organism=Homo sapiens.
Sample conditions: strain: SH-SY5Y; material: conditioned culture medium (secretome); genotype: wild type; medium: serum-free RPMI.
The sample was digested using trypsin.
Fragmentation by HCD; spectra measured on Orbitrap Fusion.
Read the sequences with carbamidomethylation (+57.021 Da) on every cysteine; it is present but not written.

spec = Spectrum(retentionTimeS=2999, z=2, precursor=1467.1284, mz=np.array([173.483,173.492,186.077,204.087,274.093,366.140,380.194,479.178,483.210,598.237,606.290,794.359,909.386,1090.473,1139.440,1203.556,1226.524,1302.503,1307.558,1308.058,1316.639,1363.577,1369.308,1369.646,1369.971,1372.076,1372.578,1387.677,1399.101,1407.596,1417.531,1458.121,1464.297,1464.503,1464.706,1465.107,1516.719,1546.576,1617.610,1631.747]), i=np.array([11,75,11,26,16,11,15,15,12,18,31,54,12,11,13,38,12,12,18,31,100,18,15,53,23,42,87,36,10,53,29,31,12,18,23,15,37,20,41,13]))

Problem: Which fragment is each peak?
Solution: [(483.210, "y4+"), (598.237, "y5+ +D"), (794.359, "y7+ +PV"), (909.386, "y8+ +D"), (1139.440, "y10+ +DD"), (1302.503, "y11+ +Y"), (1417.531, "y12+ +D"), (1546.576, "y13+ +E"), (1617.610, "y14+ +A"), (380.194, "b3+ +HLE"), (606.290, "b5+ +PE"), (1090.473, "b9+"), (1203.556, "b10+ +I"), (1316.639, "b11+ +I"), (1387.677, "b12+ +A"), (1516.719, "b13+ +E"), (1631.747, "b14+ +D"), (1307.558, "b22++"), (1372.076, "b23++ +E"), (1407.596, "b24++ +A"), (1458.121, "precursor-H2O++"), (479.178, "AEDY internal"), (1308.058, "b22++ 13C"), (1372.578, "b23++ 13C")]

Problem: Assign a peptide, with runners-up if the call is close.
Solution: HLEPEPEEEIIAEDYDDDPVDYEAT
How sure: 0.99

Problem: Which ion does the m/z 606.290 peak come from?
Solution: Peak m/z 606.290 -> b5+: the first 5 residues (HLEPE), charge 1+.

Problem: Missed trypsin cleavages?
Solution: It has none.

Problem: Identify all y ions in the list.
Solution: y4, y5, y7, y8, y10, y11, y12, y13 and y14.

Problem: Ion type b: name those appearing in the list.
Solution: b3, b5, b9, b10, b11, b12, b13, b14, b22, b23 and b24.